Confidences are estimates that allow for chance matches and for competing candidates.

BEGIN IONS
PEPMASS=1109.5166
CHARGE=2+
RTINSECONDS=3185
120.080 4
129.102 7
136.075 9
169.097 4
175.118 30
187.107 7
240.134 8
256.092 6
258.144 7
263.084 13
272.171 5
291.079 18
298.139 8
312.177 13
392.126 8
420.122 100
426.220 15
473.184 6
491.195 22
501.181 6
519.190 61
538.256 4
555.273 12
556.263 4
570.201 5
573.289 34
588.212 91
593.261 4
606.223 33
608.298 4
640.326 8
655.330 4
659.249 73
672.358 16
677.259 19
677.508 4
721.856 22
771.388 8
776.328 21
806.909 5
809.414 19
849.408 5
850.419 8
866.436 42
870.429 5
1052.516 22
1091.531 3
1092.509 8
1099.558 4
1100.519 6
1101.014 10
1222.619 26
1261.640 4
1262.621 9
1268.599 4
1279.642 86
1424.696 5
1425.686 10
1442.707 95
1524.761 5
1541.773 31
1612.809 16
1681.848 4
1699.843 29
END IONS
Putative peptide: C[Pyro-carbamidomethyl]FEVSAVYGLGWGHVFNHR
How sure: moderate, 75%
Also possible: anything else (very weak, 25%)
Measured neutral mass: 2217.019 Da
Assignments:
- imm(F), 120.080
- imm(Y), 136.075
- internal VS-H2O, 169.097
- y1, 175.118
- internal VS, 187.107
- internal VSA-H2O, 240.134
- internal VSA, 258.144
- a2, 263.084
- b2, 291.079
- y2, 312.177
- a3, 392.126
- b3, 420.122
- y3, 426.220
- a4, 491.195
- b4-H2O, 501.181
- b4, 519.190
- y9^2, 555.273
- y4-NH3, 556.263
- y4, 573.289
- b5-H2O, 588.212
- b5, 606.223
- y11^2, 640.326
- y5-NH3, 655.330
- b6-H2O, 659.249
- y5, 672.358
- b6, 677.259
- y12^2, 721.856
- y13^2, 771.388
- b7, 776.328
- y14^2, 806.909
- y6, 809.414
- y7-NH3, 849.408
- y15^2, 850.419
- y7, 866.436
- y8, 1052.516
- y9-NH3, 1092.509
- p-H2O^2, 1100.519
- p-H2O^2 13C, 1101.014
- y10, 1222.619
- y11-NH3, 1262.621
- y11, 1279.642
- y12-NH3, 1425.686
- y12, 1442.707
- y13-NH3, 1524.761
- y13, 1541.773
- y14, 1612.809
- y15, 1699.843

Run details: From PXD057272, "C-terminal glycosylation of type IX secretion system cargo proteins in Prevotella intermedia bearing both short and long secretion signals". The sample comes from Prevotella intermedia ATCC 25611 = DSM 20706. Conditions of this sample: strain: ATCC 25611; medium: brain-heart infusion and tryptic soy broth with hemin, vitamin K and cysteine; time: 24 h growth. Peptides were produced with trypsin as the protease. Instrument of acquisition: Orbitrap Fusion Lumos.